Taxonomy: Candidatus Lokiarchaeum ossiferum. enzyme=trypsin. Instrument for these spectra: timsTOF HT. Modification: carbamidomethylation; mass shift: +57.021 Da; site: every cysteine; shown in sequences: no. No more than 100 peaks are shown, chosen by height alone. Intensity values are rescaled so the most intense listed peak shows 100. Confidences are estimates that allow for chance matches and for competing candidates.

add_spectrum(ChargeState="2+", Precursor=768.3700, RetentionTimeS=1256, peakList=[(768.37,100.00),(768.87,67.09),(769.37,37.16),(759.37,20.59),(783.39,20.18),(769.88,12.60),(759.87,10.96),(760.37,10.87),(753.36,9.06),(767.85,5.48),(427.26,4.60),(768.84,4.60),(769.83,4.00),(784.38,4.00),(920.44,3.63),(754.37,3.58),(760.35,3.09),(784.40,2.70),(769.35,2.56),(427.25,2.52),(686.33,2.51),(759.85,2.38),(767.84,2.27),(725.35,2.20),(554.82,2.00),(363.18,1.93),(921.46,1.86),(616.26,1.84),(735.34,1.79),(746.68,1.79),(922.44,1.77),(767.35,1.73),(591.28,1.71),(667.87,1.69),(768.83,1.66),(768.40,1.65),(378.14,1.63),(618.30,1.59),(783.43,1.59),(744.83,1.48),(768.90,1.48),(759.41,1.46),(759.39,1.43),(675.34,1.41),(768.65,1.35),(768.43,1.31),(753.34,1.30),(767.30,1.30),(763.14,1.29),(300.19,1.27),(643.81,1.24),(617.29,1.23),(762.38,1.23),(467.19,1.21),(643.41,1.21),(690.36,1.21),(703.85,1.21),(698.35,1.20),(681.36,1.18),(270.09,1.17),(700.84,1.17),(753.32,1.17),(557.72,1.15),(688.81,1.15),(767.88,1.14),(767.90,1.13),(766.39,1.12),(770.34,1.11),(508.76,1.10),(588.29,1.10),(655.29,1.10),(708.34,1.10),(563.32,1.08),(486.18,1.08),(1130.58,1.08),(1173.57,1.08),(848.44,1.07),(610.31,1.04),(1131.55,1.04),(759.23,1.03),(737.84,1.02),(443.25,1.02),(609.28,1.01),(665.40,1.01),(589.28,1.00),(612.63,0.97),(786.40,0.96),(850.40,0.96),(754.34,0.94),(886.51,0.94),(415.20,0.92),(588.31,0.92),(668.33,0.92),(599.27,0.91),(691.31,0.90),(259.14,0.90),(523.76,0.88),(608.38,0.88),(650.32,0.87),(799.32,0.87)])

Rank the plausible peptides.
EGTTNLHPPPESEK
Match probability: 0.99
Other possibilities: nothing close

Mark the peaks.
y(3) at 363.18, b(5)-17 at 486.18, y(9)-17^2 at 508.76, y(5) at 589.28, b(6)-17 at 599.27, y(6)-18 at 668.33, y(12)^2 at 675.34, b(13)-18^2 at 686.33, y(13)^2 at 703.85, b(7)-18 at 735.34, b(7) at 753.36, b(7) isotope at 754.37, parent-18^2 at 759.37, parent-17^2 at 759.85, parent^2 at 768.37, y(7) at 783.39, y(7) isotope at 784.40, b(8) at 850.40, y(8) at 920.44, b(11) at 1173.57